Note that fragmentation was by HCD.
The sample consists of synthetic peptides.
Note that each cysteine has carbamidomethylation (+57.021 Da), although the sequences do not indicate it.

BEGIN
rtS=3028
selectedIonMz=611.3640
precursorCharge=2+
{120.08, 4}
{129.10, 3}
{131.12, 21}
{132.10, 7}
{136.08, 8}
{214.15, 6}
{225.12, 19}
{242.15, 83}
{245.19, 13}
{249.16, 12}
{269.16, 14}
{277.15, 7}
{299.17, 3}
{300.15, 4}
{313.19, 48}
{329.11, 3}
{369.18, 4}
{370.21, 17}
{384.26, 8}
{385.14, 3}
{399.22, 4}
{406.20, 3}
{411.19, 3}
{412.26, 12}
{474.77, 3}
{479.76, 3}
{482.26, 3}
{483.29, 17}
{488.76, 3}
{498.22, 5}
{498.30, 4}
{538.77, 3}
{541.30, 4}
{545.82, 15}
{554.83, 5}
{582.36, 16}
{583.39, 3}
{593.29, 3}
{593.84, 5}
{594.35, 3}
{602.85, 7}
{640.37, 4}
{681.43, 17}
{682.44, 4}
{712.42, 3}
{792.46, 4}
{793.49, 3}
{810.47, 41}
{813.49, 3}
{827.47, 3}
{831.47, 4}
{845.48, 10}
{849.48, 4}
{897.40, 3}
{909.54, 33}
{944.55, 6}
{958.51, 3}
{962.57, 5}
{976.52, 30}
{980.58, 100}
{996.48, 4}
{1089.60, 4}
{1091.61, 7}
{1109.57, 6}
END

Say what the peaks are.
{"y9": 980.58, "b2": 242.15, "b3": 313.19, "y7": 810.47, "y8": 909.54, "b2-17": 225.12, "y6": 681.43, "y3": 370.21, "y4": 483.29, "y5": 582.36, "b10^2+": 545.82, "y2": 269.16, "b4": 412.26, "a4": 384.26, "precursor-17^2+": 602.85, "y1": 132.10, "y10-17": 1091.61, "a2": 214.15, "y10^2+": 554.83, "y9-18": 962.57, "int(AVE)": 300.15, "b5": 541.30, "y7-18": 792.46, "int(AVEV)": 399.22, "int(QAV)": 299.17}

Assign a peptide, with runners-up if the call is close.
LQAVEVVITHL
How sure: 0.99

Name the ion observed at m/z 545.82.
The peak at m/z 545.82 is b10^2+: the first 10 residues (LQAVEVVITH), charge 2+.

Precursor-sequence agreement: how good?
The theoretical value, m/z 611.3637, yields a relative error of +0.5 ppm.

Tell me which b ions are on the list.
b2, b3, b4, b5 and b10.

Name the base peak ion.
m/z 980.58 corresponds to y9, i.e. the last 9 residues (AVEVVITHL), charge 1+.